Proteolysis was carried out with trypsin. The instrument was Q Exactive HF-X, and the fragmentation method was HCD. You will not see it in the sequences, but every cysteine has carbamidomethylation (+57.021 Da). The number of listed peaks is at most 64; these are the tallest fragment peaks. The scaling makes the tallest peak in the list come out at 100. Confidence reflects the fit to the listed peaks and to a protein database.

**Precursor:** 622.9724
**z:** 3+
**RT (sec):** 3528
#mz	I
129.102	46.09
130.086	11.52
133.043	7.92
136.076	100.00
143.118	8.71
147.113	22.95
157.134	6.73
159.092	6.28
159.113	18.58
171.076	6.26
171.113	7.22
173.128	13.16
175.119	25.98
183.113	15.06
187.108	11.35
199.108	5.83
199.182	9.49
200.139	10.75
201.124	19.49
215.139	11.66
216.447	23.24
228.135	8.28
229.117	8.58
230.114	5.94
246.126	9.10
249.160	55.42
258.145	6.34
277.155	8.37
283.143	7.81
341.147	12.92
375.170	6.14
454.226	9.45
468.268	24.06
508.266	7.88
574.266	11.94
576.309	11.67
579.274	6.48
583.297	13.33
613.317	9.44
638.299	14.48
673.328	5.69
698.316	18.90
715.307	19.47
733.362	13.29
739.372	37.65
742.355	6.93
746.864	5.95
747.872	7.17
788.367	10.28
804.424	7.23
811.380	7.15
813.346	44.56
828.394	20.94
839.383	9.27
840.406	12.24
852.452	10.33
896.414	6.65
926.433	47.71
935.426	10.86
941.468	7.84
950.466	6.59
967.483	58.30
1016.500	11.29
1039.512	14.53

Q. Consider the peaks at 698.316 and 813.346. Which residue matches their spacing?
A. Gap of 115.030 observed, consistent with residue mass 115.027 for aspartate (D).

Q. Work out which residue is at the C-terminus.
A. R (arginine).

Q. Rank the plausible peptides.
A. DMKPENILLDDDGHVR
Confidence in the match: 0.99
Close rivals: none close

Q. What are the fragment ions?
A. 175.119 y1 | 283.143 y5-H2O++ | 341.147 y6-NH3++ | 375.170 b3 | 454.226 internal PENI | 468.268 y4 | 583.297 y5 | 698.316 y6 | 715.307 b6 | 746.864 y13++ | 788.367 b14-H2O++ | 811.380 b7-NH3 | 813.346 y7 | 828.394 b7 | 926.433 y8 | 941.468 b8 | 1039.512 y9

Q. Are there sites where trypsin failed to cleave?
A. Zero missed sites.

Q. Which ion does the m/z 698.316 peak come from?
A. What appears at m/z 698.316 is y6, namely the last 6 residues (DDGHVR), charge 1+.

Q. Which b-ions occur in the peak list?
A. b3, b6, b7 and b8.